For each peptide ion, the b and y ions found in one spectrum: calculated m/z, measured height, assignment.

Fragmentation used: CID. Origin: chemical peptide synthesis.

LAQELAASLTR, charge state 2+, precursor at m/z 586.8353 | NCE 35
618.3569/100.0 [y6] 547.3198/80.0 [y5] 476.2827/75.0 [y4] 494.7747/64.0 [y9^2] 555.3137/48.0 [b5] 626.3508/45.0 [b6] 697.3879/42.0 [b7] 731.4410/39.0 [y7]
860.4836/38.0 [y8] 389.2507/24.0 [y3] 276.1666/21.0 [y2] 442.2296/16.0 [b4] 784.4199/15.0 [b8] 988.5422/10.0 [y9] 897.5040/9.0 [b9] 998.5517/9.0 [b10]
313.1870/8.0 [b3] 530.2933/6.0 [y10^2] 175.1190/2.0 [y1] 185.1284/2.0 [b2] 1059.5793/2.0 [y10]

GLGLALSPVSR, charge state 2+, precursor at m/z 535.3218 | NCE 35
545.3042/100.0 [y5] 729.4254/85.0 [y7] 658.3882/80.0 [y6] 525.3395/75.0 [b6] 458.2722/49.0 [y4] 412.2554/45.0 [b5] 612.3715/24.0 [b7] 341.2183/20.0 [b4]
421.7584/19.0 [y8^2] 450.2691/14.0 [y9^2] 228.1343/12.0 [b3] 709.4243/10.0 [b8] 899.5309/9.0 [y9] 842.5094/8.0 [y8] 175.1190/7.0 [y1] 808.4927/6.0 [b9]
171.1128/5.0 [b2] 262.1510/5.0 [y2] 361.2194/5.0 [y3] 365.2163/4.0 [y7^2] 895.5247/3.0 [b10] 329.6978/2.0 [y6^2]

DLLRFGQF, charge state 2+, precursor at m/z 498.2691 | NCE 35
767.4199/100.0 [y6] 830.4519/100.0 [b7] 654.3358/61.0 [y5] 229.1183/57.0 [b2] 415.7296/52.0 [b7^2] 166.0863/37.0 [y1] 342.2024/26.0 [b3] 645.3719/24.0 [b5]
702.3933/18.0 [b6] 294.1448/16.0 [y2] 351.1663/13.0 [y3] 384.2136/13.0 [y6^2] 440.7556/5.0 [y7^2] 351.7003/2.0 [b6^2]

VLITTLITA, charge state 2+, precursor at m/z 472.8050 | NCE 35
754.5073/100.0 [b7] 641.4232/75.0 [b6] 191.1026/70.0 [y2] 855.5550/60.0 [b8] 304.1867/50.0 [y3] 417.2708/30.0 [y4] 528.3392/25.0 [b5] 619.3661/20.0 [y6]
213.1598/15.0 [b2] 326.2438/15.0 [b3] 732.4502/15.0 [y7] 518.3184/10.0 [y5]

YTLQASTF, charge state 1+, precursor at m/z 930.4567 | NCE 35
577.2980/100.0 [b5] 765.3777/88.5 [b7] 664.3301/51.9 [b6] 506.2609/44.2 [b4] 666.3457/36.5 [y6] 553.2617/32.7 [y5] 378.2024/3.8 [b3] 265.1183/1.9 [b2]
425.2031/1.9 [y4]

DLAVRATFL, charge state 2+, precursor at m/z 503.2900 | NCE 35
727.4097/100.0 [b7] 777.4617/81.0 [y7] 279.1703/66.0 [y2] 874.4781/49.0 [b8] 437.7427/46.0 [b8^2] 706.4246/45.0 [y6] 607.3562/42.0 [y5] 229.1183/35.0 [b2]
300.1554/25.0 [b3] 399.2238/18.0 [b4] 389.2345/15.0 [y7^2] 555.3250/13.0 [b5] 451.2551/10.0 [y4] 626.3621/9.0 [b6] 380.2180/7.0 [y3] 445.7766/7.0 [y8^2]
353.7159/1.0 [y6^2] 364.2085/1.0 [b7^2]

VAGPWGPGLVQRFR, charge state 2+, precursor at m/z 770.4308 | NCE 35
685.3780/100.0 [y12^2] 656.8673/97.7 [y11^2] 720.8966/65.1 [y13^2] 1365.7427/51.2 [b13] 515.3013/32.6 [y9^2] 972.5737/32.6 [y8] 1218.6742/32.6 [b12] 568.2878/30.2 [b6]
1029.5952/30.2 [y9] 705.4155/27.9 [y5] 486.7905/25.6 [y8^2] 322.1874/23.3 [y2] 478.2885/20.9 [y3] 438.2641/18.6 [y7^2] 835.4461/18.6 [b9] 511.2664/16.3 [b5]
606.3470/16.3 [y4] 608.3409/14.0 [y10^2] 818.4995/14.0 [y6] 934.5145/14.0 [b10] 683.3749/11.6 [b13^2] 609.8408/9.3 [b12^2] 665.3406/9.3 [b7] 722.3621/9.3 [b8]
875.5210/7.0 [y7] 1062.5731/7.0 [b11] 325.1870/4.7 [b4] 1215.6746/4.7 [y10] 228.1343/2.3 [b3]

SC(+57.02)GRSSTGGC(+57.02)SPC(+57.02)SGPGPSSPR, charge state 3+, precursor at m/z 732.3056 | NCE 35
549.7535/100.0 [y11^2] 1098.4996/51.0 [y11] 697.3628/48.0 [y7] 1097.4099/38.0 [b11] 754.3842/34.0 [y8] 841.4163/23.0 [y9] 962.3726/23.0 [b20^2] 593.2695/22.0 [y12^2]
677.7503/22.0 [b13^2] 749.7770/21.0 [b15^2] 918.8565/21.0 [b19^2] 543.2885/20.0 [y5] 721.2663/17.0 [b14^2] 974.4234/17.0 [y20^2] 1010.3779/13.0 [b10] 272.1717/11.0 [y2]
349.1850/11.0 [y7^2] 701.7955/11.0 [y14^2] 359.2037/9.0 [y3] 826.8141/9.0 [b17^2] 850.3472/9.0 [b9] 600.3100/7.0 [y6] 1001.4469/7.0 [y10] 635.2566/6.0 [b6]
673.2848/5.0 [y13^2] 1498.5468/5.0 [b15] 446.2358/4.0 [y4] 597.7349/4.0 [b12^2] 793.3257/4.0 [b8] 1185.5317/4.0 [y12] 421.2118/3.0 [y9^2] 461.1925/3.0 [b4]
505.6926/3.0 [b10^2] 548.2245/3.0 [b5] 780.8301/3.0 [y16^2] 824.3461/3.0 [y17^2] 867.8621/3.0 [y18^2] 875.3405/3.0 [b18^2] 368.6558/2.0 [b7^2] 377.6957/2.0 [y8^2]
501.2271/2.0 [y10^2] 736.3043/2.0 [b7] 798.3034/2.0 [b16^2] 1441.5253/2.0 [b14] 1354.4933/1.0 [b13]

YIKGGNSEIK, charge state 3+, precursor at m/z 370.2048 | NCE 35
416.7298/100.0 [y8^2] 473.2718/53.0 [y9^2] 260.1969/13.0 [y2] 277.1547/11.0 [b2] 360.6874/10.0 [b7^2] 476.2715/10.0 [y4] 147.1128/8.0 [y1] 481.7507/6.0 [b9^2]
389.2395/5.0 [y3] 425.2087/5.0 [b8^2] 704.3574/4.0 [y7] 238.6394/3.0 [y4^2] 317.1714/3.0 [b6^2] 352.6823/3.0 [y7^2] 462.2711/3.0 [b4] 295.6609/2.0 [y5^2]
324.1716/2.0 [y6^2] 519.2925/2.0 [b5] 633.3355/2.0 [b6] 405.2496/1.0 [b3]

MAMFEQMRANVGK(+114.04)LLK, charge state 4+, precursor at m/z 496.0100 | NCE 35
593.6517/100.0 [y14^3] 617.3307/60.0 [y15^3] 549.9715/27.0 [y13^3] 622.3688/12.0 [y10^2] 605.7619/11.0 [b10^2] 203.0849/9.0 [b2] 672.4403/9.0 [y5] 750.9194/9.0 [y12^2]
824.4536/9.0 [y13^2] 686.3981/7.0 [y11^2] 612.3090/5.0 [b15^3] 260.1969/4.0 [y2] 373.2809/4.0 [y3] 574.6143/4.0 [b14^3] 615.4188/4.0 [y4] 655.2961/4.0 [b11^2]
334.1254/3.0 [b3] 556.8486/3.0 [y9^2] 336.7238/2.0 [y5^2] 386.2580/2.0 [y6^2] 457.9345/2.0 [y11^3] 478.7980/2.0 [y8^2] 481.1938/2.0 [b4] 610.2364/2.0 [b5]
147.1128/1.0 [y1] 536.9196/1.0 [b13^3] 548.7405/1.0 [b9^2] 771.5087/1.0 [y6]